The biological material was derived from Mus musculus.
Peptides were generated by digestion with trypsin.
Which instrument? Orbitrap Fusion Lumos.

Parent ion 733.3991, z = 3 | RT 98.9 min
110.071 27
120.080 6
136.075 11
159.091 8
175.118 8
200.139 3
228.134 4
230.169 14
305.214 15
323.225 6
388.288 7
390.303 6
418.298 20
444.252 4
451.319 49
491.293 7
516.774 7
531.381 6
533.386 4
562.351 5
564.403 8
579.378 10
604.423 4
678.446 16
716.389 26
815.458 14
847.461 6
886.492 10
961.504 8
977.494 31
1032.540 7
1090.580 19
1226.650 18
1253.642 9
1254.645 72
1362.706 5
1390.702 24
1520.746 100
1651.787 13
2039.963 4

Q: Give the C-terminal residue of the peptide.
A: That is lysine (K).

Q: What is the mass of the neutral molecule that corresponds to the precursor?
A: First m/z − 1.00728, then × 3: 2197.175 Da.

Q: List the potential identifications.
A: (tmtpro)-WENLNAVTSNWQK(tmtpro) (0.99)

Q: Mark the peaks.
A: 159.091 imm(W) | 305.214 whole tag | 451.319 y1+ | 491.293 b1+ | 562.351 y2-NH3+ | 579.378 y2+ | 847.461 b4+ | 961.504 b5+ | 1032.540 b6+
Probable second peptide in the scan: (tmtpro)-TREGNDLYHEMIESGVINLK(tmtpro) (4+, m/z 732.40): 564.403 y2+ | 678.446 y3+ | 977.494 b6+ | 1090.580 b7+ | 1253.642 b8+ | 1390.702 b9+